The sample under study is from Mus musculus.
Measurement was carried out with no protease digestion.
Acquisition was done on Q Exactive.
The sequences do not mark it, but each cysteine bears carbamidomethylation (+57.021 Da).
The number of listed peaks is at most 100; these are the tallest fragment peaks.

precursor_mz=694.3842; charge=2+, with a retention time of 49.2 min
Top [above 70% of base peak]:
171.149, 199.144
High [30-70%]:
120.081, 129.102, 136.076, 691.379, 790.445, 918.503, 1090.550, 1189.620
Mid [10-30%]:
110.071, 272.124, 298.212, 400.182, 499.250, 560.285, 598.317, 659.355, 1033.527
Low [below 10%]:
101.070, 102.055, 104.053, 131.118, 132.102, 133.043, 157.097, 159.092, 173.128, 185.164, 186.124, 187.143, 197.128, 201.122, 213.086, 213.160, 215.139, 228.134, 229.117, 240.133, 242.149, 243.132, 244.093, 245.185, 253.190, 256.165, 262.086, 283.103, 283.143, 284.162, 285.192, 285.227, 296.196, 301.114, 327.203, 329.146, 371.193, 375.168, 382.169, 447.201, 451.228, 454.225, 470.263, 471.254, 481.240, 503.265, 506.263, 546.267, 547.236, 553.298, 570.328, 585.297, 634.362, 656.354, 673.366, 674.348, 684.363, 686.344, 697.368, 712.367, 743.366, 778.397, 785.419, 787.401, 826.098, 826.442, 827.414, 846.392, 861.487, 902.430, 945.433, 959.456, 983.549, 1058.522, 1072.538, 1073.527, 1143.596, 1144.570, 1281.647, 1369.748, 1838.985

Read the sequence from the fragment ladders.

Precursor m/z 694.3842, charge 2+, neutral mass 1386.754 Da.

We read the y series from the C-terminus, starting from water plus a proton (19.018):
y1 132.102: +113.084 = L/I
y2 245.185: +113.083 = L/I
y4 506.263: +261.078 = tentatively C(+57.02) + T, or M(+15.99) + N, order unknown
y5 634.362: +128.099 = K
y6 691.379: +57.017 = G
y7 790.445: +99.066 = V
y8 861.487: +71.042 = A
y9 918.503: +57.016 = G
y10 1033.527: +115.024 = D
y11 1090.550: +57.023 = G
y12 1189.620: +99.070 = V
Remainder from the last y ion to MH+: 198.14 = possibly V + V

Reading the b ions from the N-terminus, with a proton (1.007) as the start:
b2 199.144: +198.137 = possibly V + V
b3 298.212: +99.068 = V
b5 470.263: +172.051 = tentatively D + G, order unknown
b? 598.317: +128.054 = tentatively Q, or A + G, order unknown
b? 983.549: +385.232 = a stretch that the mass alone does not identify
Going from the last b ion to the whole peptide (MH+ minus water): 386.20 = a stretch that the mass alone does not identify

From b 983.549, y 506.263 and the neutral mass: 101.04 = T
From b 983.549, y 245.185 and the neutral mass: 160.03 = C(+57.02)

The steps fix (198.137 Da)VGDGAVGKTCLL, where a mass stands for residues that they leave open. Mass does not tell L from I, so L stands for either.

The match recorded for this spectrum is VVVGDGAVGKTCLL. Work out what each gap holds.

198.137 = VV (calculated 198.137)
Its calculated mass is 1386.754 Da, and the precursor gives 1386.754.

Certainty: 99%
Assignments: 129.102 VG-CO internal; 132.102 y1; 133.043 imm. C(cam); 157.097 VG internal; 171.149 a2; 186.124 GK internal; 199.144 b2; 228.134 GAV internal; 244.093 DGA internal; 245.185 y2; 256.165 VVG internal; 262.086 TC internal; 272.124 VGD internal; 285.192 VGK internal; 298.212 b3; 301.114 GDGA internal; 329.146 VGDG internal; 371.193 VVGD internal; 375.168 TCL internal; 447.201 GKTC internal; 470.263 b5; 503.265 KTCL internal; 506.263 y4; 598.317 b7; 634.362 y5; 673.366 y6-H2O; 674.348 y6-NH3; 691.379 y6; 790.445 y7; 861.487 y8; 918.503 y9; 983.549 b11; 1033.527 y10; 1072.538 y11-H2O; 1073.527 y11-NH3; 1090.550 y11; 1189.620 y12